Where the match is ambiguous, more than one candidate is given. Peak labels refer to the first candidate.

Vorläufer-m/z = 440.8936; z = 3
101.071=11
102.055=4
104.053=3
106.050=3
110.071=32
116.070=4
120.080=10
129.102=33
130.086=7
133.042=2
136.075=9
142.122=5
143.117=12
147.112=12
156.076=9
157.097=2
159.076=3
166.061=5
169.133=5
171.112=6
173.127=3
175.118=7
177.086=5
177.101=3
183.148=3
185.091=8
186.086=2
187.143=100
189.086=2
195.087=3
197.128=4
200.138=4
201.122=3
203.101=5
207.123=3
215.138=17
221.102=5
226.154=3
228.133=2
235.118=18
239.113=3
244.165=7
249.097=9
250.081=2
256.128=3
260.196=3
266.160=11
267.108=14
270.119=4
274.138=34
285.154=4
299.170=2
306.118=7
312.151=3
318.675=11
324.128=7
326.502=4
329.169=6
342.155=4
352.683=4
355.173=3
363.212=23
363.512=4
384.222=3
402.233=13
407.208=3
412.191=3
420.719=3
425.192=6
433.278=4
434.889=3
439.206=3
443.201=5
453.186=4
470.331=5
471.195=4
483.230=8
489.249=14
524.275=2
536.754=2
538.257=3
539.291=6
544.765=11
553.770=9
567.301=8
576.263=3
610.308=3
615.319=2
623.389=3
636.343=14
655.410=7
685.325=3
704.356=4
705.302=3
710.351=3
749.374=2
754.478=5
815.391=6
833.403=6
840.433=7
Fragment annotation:
177.086,y2
274.138,y3
402.233,y4
539.291,y5
636.343,y6
318.675,y6++
840.433,y8
420.719,y8++
489.249,y9++
326.502,y9+++
553.770,y10++
610.308,y11++
407.208,y11+++
215.138,b2
538.257,b5
685.325,b6
524.275,b9++
159.076,y2-H2O
256.128,y3-H2O
384.222,y4-H2O
544.765,y10-H2O++
197.128,b2-H2O
187.143,a2
434.889,prec-H2O+++
157.097,internal-PS-CO
185.091,internal-PS
195.087,internal-HG
207.123,internal-PH-CO
226.154,internal-KP
235.118,internal-PH
239.113,internal-EH-CO
249.097,internal-EH-H2O
266.160,internal-HK
267.108,internal-EH
306.118,internal-EHG-H2O
324.128,internal-EHG
342.155,internal-HGF
363.212,internal-PHK
439.206,internal-HGFP
471.195,internal-EHGF
102.055,imm(E)
110.071,imm(H)
120.080,imm(F)
Top hit: TIEHGFPHKPSA (secure)
Elemental formula: C60H89N17O17
Monoisotopic mass: 1319.6622 Da
Mass error: -2.5 ppm
Share of listed intensity explained: 60%
Backbone bonds with an ion: 10 of 11
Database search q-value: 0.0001
Neutral mass: 1319.659 Da
Residues whose order the peaks leave open: S11-A12

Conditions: Organism(s): Actinia fragacea. Sample details: extract: SDT buffer protein extract, trypsin digest. Protease for the digest: trypsin. These are HCD spectra acquired on Q Exactive HF.